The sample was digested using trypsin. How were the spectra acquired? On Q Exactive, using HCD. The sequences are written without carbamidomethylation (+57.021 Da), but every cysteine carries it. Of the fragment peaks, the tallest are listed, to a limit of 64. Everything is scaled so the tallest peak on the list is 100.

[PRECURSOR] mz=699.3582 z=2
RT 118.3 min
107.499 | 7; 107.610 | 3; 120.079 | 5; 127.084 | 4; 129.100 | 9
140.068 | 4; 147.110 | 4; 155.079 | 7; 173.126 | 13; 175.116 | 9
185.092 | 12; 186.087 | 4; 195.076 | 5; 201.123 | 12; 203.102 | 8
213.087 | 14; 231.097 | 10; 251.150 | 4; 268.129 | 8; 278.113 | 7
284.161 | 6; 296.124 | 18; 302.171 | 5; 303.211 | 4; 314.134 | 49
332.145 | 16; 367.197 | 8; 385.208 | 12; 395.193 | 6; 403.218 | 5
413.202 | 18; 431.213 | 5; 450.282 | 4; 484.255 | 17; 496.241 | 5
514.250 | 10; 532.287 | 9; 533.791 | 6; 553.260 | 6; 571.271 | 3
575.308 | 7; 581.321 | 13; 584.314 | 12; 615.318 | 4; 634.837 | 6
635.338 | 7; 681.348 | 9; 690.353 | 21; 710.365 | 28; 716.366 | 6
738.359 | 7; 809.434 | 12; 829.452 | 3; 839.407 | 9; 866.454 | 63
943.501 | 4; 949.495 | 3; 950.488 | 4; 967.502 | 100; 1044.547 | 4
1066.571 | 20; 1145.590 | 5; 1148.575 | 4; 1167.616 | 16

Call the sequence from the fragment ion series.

The precursor m/z of 699.3582 at charge 2+ translates to a neutral mass of 1396.702 Da.

y-ion series, C-terminus onward, starting at 19.018 (water plus a proton):
y1 147.110: +128.092 = K
y2 303.211: +156.101 = R
y3 450.282: +147.071 = F
y4 581.321: +131.039 = M
y5 710.365: +129.044 = E
y6 809.434: +99.069 = V
y7 866.454: +57.020 = G
y8 967.502: +101.048 = T
y9 1066.571: +99.069 = V
y10 1167.616: +101.045 = T
Step from the final y ion to the whole peptide (MH+): 230.09 = a gap (could be E + T, or M + V, in either order)

b ladder from the N-terminus, baseline proton = 1.007:
b2 231.097: +230.090 = a gap (could be E + T, or M + V, in either order)
b3 332.145: +101.048 = T
b4 431.213: +99.068 = V

Sequence with mass gaps: (230.090 Da)TVTGVEMFRK.

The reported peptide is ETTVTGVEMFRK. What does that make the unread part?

Gap 230.090 -> ET (230.090)
The peptide's calculated mass is 1396.702 Da.

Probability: 0.99
Assigned peaks: 967.502 y8, 866.454 y7, 314.134 b3-18, 710.365 y5, 690.353 precursor-18^2, 1066.571 y9, 413.202 b4-18, 484.255 y8^2, 332.145 b3, 1167.616 y10, 213.087 b2-18, 581.321 y4, 201.123 internal-TV, 584.314 y10^2, 809.434 y6, 231.097 b2, 514.250 b5-18, 203.102 a2, 575.308 y10-18^2, 635.338 y11^2 isotope, 634.837 y11^2, 533.791 y9^2, 284.161 internal-TTV-18, 120.079 F immonium, 302.171 internal-TTV, 403.218 a4, 431.213 b4, 450.282 y3, 147.110 y1, 303.211 y2, 571.271 b6-18, 949.495 y8-18